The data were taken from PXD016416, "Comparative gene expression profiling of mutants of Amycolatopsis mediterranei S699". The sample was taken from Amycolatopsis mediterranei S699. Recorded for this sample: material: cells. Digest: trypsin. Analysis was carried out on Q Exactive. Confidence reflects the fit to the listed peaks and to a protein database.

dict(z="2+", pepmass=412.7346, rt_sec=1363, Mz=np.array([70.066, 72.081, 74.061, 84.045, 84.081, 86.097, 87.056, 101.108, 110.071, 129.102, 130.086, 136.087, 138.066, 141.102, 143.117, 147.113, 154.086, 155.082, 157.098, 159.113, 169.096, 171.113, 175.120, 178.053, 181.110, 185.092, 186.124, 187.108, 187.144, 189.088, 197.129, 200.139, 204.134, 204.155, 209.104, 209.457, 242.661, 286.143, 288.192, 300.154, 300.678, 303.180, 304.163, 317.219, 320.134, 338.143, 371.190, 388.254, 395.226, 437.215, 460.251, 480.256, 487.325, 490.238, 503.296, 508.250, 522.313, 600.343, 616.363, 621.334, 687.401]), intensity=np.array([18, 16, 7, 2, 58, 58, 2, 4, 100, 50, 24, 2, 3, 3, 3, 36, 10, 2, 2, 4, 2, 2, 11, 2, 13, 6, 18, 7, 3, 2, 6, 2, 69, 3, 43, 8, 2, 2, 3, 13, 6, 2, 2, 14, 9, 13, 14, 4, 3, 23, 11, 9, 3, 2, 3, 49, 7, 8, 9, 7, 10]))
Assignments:
72.081: imm(V)
84.045: imm(E-H2O)
84.081: imm(K-NH3)
86.097: imm(L/I)
101.108: imm(K)
110.071: imm(H)
129.102: y1-H2O
130.086: y1-NH3
143.117: internal-VA-CO
147.113: y1
171.113: internal-VA
181.110: a2
186.124: y2-H2O
187.108: y2-NH3
204.134: y2
209.104: b2
300.154: internal-AEV
317.219: y3
320.134: b3-H2O
338.143: b3
371.190: internal-AEVA
388.254: y4
437.215: b4
480.256: a5
487.325: y5
490.238: b5-H2O
508.250: b5
616.363: y6
621.334: b6
687.401: y7
Candidate sequences: {"HAEVAIGK": 0.99}
Modified residues: none
Elemental formula: C36H61N11O11
Cleavages seen: 7 of 7
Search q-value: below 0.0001
Taxon: Amycolatopsis mediterranei
Neutral mass: 823.455 Da
Order not fixed by the main ion series: none